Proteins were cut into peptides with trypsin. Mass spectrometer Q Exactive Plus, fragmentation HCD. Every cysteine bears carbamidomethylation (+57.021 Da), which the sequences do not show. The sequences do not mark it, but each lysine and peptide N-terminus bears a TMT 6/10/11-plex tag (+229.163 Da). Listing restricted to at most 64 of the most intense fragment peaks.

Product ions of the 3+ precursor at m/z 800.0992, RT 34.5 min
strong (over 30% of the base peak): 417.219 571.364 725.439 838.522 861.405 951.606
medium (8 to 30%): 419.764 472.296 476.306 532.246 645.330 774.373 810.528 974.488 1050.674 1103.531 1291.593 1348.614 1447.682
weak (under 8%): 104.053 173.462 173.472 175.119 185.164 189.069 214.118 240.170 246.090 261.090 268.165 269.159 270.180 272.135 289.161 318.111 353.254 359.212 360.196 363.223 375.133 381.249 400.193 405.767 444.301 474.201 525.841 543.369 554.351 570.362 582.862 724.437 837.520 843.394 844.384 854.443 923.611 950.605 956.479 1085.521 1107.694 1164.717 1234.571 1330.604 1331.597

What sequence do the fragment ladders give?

The precursor m/z of 800.0992 at charge 3+ translates to a neutral mass of 2397.276 Da.

The y ions, taken from the C-terminus, build up from water plus a proton (19.018):
y1 175.119: +156.101 = R
y2 289.161: +114.042 = N
y3 360.196: +71.035 = A
y4 417.219: +57.023 = G
y5 532.246: +115.027 = D
y6 645.330: +113.084 = L/I
y7 774.373: +129.043 = E
y8 861.405: +87.032 = S
y9 974.488: +113.083 = L/I
y10 1103.531: +129.043 = E
y11 1234.571: +131.040 = M
y12 1291.593: +57.022 = G
y13 1348.614: +57.021 = G
y14 1447.682: +99.068 = V
Whole peptide (MH+) minus the last y ion: 950.60 = an unresolved gap

b ions read from the N-terminal end; the starting point is a proton (1.007):
b1 359.212: +358.205 = E with the terminal +229.16
b2 472.296: +113.084 = L/I
b3 571.364: +99.068 = V
b5 725.439: +154.075 = possibly G + P
b6 838.522: +113.083 = L/I
b7 951.606: +113.084 = L/I
b8 1050.674: +99.068 = V
b9 1107.694: +57.020 = G
b10 1164.717: +57.023 = G

Combined: ELV{154.075}LLVGGMELSELDGANR. These steps give only the mass of each gap. Leu and Ile weigh the same, so both are written L.

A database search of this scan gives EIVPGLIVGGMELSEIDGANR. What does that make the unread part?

The gap of 154.075 is PG, calculated 154.074.
Peptide mass: 2397.278 Da (calculated).

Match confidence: 99%
Identified fragments:
ion	m/z
imm(M)	104.05
y1	175.12
int GM	189.07
int VGG	214.12
int GGM	246.09
int ME	261.09
int PGL	268.17
int IVG	270.18
y2-NH3	272.14
y2	289.16
int GME	318.11
b1	359.21
y3	360.20
int GGME	375.13
int PGLI	381.25
y4-NH3	400.19
y4	417.22
a2	444.30
b2	472.30
y5	532.25
a3	543.37
b3	571.36
y6	645.33
b5	725.44
y7	774.37
a6	810.53
b6	838.52
y8-H2O	843.39
y8-NH3	844.38
y8	861.41
a7	923.61
b7	951.61
y9-H2O	956.48
y9	974.49
b8	1050.67
y10-H2O	1085.52
y10	1103.53
b9	1107.69
b10	1164.72
y11	1234.57
y12	1291.59
y13-H2O	1330.60
y13-NH3	1331.60
y13	1348.61
y14	1447.68